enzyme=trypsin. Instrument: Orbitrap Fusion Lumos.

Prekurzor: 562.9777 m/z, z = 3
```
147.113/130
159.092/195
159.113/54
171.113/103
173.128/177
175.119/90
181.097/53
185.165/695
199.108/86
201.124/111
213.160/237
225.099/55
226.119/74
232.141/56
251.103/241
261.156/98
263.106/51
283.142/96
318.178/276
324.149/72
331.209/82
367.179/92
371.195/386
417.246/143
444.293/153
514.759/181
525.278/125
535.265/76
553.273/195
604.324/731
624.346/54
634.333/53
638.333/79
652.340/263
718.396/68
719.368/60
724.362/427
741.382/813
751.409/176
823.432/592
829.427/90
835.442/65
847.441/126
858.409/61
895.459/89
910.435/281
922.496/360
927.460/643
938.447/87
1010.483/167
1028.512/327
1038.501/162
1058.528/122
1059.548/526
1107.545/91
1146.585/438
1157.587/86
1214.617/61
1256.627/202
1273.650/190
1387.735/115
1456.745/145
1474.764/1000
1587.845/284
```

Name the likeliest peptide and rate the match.
VLSIQSHVVSGYVGNK
Confidence in the match: 99%

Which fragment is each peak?
y1 (147.113) | internal LS-CO (173.128) | a2 (185.165) | internal LS (201.124) | b2 (213.160) | internal SH (225.099) | y2 (261.156) | y3 (318.178) | y4 (417.246) | y7 (724.362) | y8 (823.432) | y9 (922.496) | y10 (1059.548) | y11 (1146.585) | y12-H2O (1256.627) | y13 (1387.735) | y14-H2O (1456.745) | y14 (1474.764) | y15 (1587.845)